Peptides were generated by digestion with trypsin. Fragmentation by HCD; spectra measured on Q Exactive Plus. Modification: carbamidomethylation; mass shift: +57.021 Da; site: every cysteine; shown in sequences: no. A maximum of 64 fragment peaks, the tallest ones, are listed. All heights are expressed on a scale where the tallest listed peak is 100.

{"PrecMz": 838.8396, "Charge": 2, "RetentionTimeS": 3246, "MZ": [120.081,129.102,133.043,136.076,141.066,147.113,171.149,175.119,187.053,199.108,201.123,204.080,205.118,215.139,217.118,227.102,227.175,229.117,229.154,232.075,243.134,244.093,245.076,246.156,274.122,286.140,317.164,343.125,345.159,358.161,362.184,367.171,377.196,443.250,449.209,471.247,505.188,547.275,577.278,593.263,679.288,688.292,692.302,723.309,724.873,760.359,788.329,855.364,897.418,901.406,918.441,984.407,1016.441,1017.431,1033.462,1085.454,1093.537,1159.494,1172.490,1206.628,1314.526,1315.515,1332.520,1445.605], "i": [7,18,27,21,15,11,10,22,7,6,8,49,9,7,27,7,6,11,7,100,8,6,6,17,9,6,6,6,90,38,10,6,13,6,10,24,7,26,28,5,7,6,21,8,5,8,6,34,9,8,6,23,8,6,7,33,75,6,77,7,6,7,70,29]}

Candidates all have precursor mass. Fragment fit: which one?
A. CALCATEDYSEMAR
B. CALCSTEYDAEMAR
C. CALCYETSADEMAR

Candidate B. Matched b and y ions stand at 11 for A, 15 for B and 11 for C.

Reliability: secure, 99%
Peaks accounted for:
- a1, 133.043
- immonium Y, 136.076
- y1, 175.119
- a2, 204.080
- b2, 232.075
- y2, 246.156
- internal LC, 274.122
- a3, 317.164
- b3, 345.159
- y3, 377.196
- b4, 505.188
- y5, 577.278
- y6, 692.302
- y12^2, 723.309
- y7, 855.364
- y8, 984.407
- y9, 1085.454
- y10, 1172.490
- y11, 1332.520
- y12, 1445.605